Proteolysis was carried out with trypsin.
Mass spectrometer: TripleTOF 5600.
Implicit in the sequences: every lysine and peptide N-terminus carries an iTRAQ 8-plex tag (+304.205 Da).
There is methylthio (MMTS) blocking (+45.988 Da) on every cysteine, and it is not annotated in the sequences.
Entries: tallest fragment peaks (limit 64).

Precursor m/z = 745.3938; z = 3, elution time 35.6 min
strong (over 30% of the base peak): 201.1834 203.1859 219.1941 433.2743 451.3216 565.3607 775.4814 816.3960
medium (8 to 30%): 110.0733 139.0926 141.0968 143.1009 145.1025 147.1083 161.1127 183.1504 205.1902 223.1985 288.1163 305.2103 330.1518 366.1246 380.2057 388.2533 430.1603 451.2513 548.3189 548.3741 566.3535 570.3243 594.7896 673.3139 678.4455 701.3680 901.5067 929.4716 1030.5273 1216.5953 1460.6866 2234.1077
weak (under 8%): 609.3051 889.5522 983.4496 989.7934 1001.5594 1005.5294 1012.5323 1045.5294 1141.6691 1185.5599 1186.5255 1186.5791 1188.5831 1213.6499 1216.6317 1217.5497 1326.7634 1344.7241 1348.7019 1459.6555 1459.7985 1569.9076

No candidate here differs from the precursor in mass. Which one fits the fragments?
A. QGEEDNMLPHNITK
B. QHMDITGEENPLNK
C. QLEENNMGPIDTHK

QHMDITGEENPLNK, option B. b and y ions matched to peaks: 2 for A, 14 for B and 2 for C.

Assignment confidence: almost certain
Peak labels: 451.32: y(1)+, 565.36: y(2)+, 678.45: y(3)+, 388.25: y(4)++, 889.55: y(5)+, 433.27: b(1)+, 570.32: b(2)+, 701.37: b(3)+, 816.40: b(4)+, 929.47: b(5)+, 1030.53: b(6)+, 1216.60: b(8)+, 673.31: b(9)++, 1459.66: b(10)+, 1001.56: y(6)-NH3+, 1012.53: b(6)-H2O+, 288.12: TGE internal, 110.07: immonium H, 305.21: intact tag